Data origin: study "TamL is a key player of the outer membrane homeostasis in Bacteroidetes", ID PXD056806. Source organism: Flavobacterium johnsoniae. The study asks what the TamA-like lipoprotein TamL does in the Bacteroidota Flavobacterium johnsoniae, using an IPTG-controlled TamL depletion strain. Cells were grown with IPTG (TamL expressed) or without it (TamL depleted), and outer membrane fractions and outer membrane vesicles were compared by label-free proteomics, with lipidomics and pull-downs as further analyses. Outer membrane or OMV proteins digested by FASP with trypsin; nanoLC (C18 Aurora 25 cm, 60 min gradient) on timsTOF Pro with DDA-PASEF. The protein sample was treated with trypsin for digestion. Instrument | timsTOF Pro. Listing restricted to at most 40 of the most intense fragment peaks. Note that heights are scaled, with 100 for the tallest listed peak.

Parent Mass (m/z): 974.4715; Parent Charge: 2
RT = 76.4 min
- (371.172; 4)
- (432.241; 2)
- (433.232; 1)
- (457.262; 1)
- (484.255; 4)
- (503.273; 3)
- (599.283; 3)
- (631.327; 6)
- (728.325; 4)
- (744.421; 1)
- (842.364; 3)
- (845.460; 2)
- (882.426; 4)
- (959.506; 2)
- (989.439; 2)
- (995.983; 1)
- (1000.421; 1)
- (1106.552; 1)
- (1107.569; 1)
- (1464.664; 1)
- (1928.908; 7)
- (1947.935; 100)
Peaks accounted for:
m/z 371.17: b_3+
m/z 432.24: y_3+
m/z 484.26: b_4+
m/z 503.27: y_4+
m/z 599.28: b_5+
m/z 631.33: y_5+
m/z 728.33: b_6+
m/z 744.42: y_6+
m/z 842.36: b_7+
m/z 845.46: y_7+
m/z 882.43: y_14++
m/z 959.51: y_8+
m/z 989.44: b_8+
m/z 1106.55: y_9+
m/z 1464.66: y_12+
m/z 1947.94: p+
Best candidate: SPWIDENFNTIQAWAR (confidence 99%)
Mods: none
Monoisotopic mass: 1946.9275 Da
Mass error: +0.5 ppm
Bond coverage: 12 of 15
Neutral mass: 1946.928 Da
Specificity: one end was not made by the enzyme
Order taken from the database: S1-P2, W14-R16